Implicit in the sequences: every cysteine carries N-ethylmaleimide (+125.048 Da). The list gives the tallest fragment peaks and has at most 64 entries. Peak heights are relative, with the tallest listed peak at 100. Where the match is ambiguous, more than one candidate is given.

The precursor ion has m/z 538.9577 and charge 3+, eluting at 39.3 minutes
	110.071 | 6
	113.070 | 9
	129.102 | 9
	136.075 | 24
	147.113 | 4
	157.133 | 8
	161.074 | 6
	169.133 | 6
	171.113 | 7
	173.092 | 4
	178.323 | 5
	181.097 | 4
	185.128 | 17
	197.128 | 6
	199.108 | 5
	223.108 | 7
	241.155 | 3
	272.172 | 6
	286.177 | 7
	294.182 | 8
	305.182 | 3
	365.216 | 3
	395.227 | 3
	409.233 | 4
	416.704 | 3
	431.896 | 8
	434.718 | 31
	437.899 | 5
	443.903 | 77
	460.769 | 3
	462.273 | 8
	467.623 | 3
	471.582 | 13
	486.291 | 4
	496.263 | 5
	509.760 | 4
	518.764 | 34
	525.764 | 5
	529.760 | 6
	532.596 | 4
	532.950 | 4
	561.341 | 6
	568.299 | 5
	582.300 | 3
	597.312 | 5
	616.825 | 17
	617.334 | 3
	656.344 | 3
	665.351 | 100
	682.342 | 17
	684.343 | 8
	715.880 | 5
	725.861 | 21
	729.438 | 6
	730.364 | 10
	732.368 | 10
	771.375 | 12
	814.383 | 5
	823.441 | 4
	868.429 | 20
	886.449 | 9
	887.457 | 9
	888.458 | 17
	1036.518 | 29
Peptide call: LATPPVPAPSSTSHPR (confidence 99%)
Chemical formula: C71H115N21O22 | Calculated monoisotopic mass: 1613.8526 Da | Matched intensity: 67% | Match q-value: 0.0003
Explained peaks:
* 272.172 = y2
* 409.233 = y3
* 496.263 = y4
* 597.312 = y5
* 684.343 = y6
* 771.375 = y7
* 868.429 = y8
* 434.718 = y8 2+
* 1036.518 = y10
* 518.764 = y10 2+
* 568.299 = y11 2+
* 616.825 = y12 2+
* 665.351 = y13 2+
* 443.903 = y13 3+
* 715.880 = y14 2+
* 185.128 = b2
* 286.177 = b3
* 509.760 = y10-H2O 2+
* 656.344 = y13-H2O 2+
* 365.216 = b4-H2O
* 462.273 = b5-H2O
* 561.341 = b6-H2O
* 729.438 = b8-H2O
* 157.133 = a2
* 532.950 = parent-H2O 3+
* 169.133 = internal-PV-CO
* 171.113 = internal-TP-CO
* 173.092 = internal-AT
* 181.097 = internal-TP-H2O
* 197.128 = internal-PV
* 199.108 = internal-TP
* 294.182 = internal-PPV
* 395.227 = internal-TPPV
* 110.071 = imm. H

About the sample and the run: The study covers Yarrowia lipolytica and Rhodotorula toruloides. Recorded for this sample: strain: IFO0880; material: cells; method: label-free data-dependent acquisition, Orbitrap Fusion Lumos. Protein cleavage by trypsin. The fragmentation method was HCD.